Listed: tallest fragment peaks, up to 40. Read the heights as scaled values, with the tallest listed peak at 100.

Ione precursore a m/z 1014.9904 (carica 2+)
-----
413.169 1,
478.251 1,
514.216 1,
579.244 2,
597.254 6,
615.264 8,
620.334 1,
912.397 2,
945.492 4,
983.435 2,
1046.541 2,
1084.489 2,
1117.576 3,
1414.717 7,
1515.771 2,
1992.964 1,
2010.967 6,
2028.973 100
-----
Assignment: DPAETTPAEATPEVAATETK
Conf.: 90%
Chemical formula: C85H137N21O36 | Theoretical neutral mass: 2027.9535 Da | Share of listed intensity explained: 93% | Bond coverage: 7 of 19 | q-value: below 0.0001
What each peak is:
-----
413.169 1 <b4>,
478.251 1 <y4>,
514.216 1 <b5>,
579.244 2 <none>,
597.254 6 <b6-H2O>,
615.264 8 <b6>,
620.334 1 <none>,
912.397 2 <b9>,
945.492 4 <y9>,
983.435 2 <b10>,
1046.541 2 <y10>,
1084.489 2 <b11>,
1117.576 3 <y11>,
1414.717 7 <y14>,
1515.771 2 <y15>,
1992.964 1 <none>,
2010.967 6 <none>,
2028.973 100 <precursor>
-----

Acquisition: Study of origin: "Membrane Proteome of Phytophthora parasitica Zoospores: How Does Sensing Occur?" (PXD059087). Taxonomy: Phytophthora nicotianae. Sample details: material: zoospore flagella membrane fraction; time: zoospore stage; medium: V8 liquid medium, then 2% water agar for 7 days, zoospores released in water; extract: membrane-enriched (Mem-PER), SDS-PAGE gel band in-gel tryptic digest. Proteolytic enzyme: trypsin. For these measurements the instrument was timsTOF Pro.